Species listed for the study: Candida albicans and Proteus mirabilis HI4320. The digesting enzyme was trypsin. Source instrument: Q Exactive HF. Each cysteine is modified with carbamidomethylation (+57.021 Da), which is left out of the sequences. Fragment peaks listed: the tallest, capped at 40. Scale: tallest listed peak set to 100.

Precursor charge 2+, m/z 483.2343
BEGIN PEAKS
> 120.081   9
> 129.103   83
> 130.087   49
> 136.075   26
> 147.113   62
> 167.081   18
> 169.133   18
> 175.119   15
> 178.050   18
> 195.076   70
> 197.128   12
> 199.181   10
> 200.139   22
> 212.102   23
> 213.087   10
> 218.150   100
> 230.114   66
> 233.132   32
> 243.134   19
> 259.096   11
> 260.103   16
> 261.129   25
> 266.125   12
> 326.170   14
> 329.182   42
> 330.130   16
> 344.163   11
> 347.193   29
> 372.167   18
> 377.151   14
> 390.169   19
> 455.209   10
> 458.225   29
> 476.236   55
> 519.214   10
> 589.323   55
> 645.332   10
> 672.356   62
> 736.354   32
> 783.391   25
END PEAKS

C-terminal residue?
That is lysine (K).

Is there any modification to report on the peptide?
Yes; oxidation on M3.

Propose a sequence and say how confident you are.
TQM[Oxidation]IEEAK (firm, 99%)

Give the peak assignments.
{"129.10": "y1-H2O", "130.09": "y1-NH3", "147.11": "y1", "200.14": "y2-H2O", "212.10": "b2-H2O", "213.09": "b2-NH3", "218.15": "y2", "230.11": "b2", "233.13": "M[Oxidation]I-CO internal", "243.13": "IE internal", "261.13": "M[Oxidation]I internal", "329.18": "y3-H2O", "330.13": "EEA internal", "347.19": "y3", "377.15": "b3", "390.17": "M[Oxidation]IE internal", "458.23": "y4-H2O", "476.24": "y4", "519.21": "M[Oxidation]IEE internal", "589.32": "y5", "672.36": "y6-CH4SO", "736.35": "y6"}

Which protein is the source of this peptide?
ATP synthase subunit b (atpF, B4F0E3, Proteus mirabilis), residues 84 to 91.